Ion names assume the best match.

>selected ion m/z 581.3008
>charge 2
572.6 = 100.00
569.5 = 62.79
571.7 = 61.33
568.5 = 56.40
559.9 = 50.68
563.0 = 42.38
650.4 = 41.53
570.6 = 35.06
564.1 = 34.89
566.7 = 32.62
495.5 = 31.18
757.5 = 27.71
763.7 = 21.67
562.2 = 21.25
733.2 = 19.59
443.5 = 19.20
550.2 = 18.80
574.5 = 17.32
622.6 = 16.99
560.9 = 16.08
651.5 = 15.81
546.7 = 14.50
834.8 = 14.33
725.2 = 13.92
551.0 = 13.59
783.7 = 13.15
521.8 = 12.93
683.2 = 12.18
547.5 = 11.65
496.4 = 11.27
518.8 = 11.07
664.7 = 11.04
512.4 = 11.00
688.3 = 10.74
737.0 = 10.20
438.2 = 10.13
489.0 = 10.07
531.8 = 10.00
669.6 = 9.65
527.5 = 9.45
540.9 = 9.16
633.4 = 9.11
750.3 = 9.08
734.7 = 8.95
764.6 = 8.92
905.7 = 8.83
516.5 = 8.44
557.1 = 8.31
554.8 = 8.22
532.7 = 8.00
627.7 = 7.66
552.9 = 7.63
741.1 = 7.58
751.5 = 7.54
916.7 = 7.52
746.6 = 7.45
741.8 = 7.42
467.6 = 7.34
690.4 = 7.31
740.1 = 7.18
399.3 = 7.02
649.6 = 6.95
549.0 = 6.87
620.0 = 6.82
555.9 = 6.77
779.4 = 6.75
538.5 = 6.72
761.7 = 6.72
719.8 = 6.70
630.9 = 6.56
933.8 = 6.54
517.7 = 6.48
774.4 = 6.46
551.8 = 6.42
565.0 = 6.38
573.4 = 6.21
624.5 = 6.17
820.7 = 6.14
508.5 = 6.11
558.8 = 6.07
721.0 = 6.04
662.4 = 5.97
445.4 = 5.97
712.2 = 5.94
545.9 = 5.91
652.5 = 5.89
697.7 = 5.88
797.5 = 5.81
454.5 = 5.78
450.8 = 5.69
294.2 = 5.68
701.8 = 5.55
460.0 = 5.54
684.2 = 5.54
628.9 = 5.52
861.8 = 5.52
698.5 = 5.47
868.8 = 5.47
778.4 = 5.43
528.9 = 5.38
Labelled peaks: y2 at 294.2, y6 at 650.4, y7 at 763.7, y8 at 834.8, y9 at 905.7, y10^2 at 489.0, b5 at 399.3, b6 at 512.4, b7 at 569.5, b10 at 868.8, parent-H2O^2 at 572.6, y6 isotope at 651.5, y7 isotope at 764.6
Ranking:
- ANAAALGDALM[Oxidation]K (prob. 99%)
Formula: C48H84N14O17S
Precursor error: +0.9 ppm
Explained intensity: 23%
Bond coverage: 7 of 11
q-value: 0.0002

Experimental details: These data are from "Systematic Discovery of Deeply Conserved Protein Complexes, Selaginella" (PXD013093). The sample was sourced from Selaginella moellendorffii. Conditions of this sample: run type: fraction series; material: green tissue; extract: native protein extract, size exclusion chromatography; fraction: SEC fraction 03. The proteins were cleaved with trypsin. Instrument: Orbitrap Fusion Lumos. MS2 resolution: low (0.5 m/z tolerance).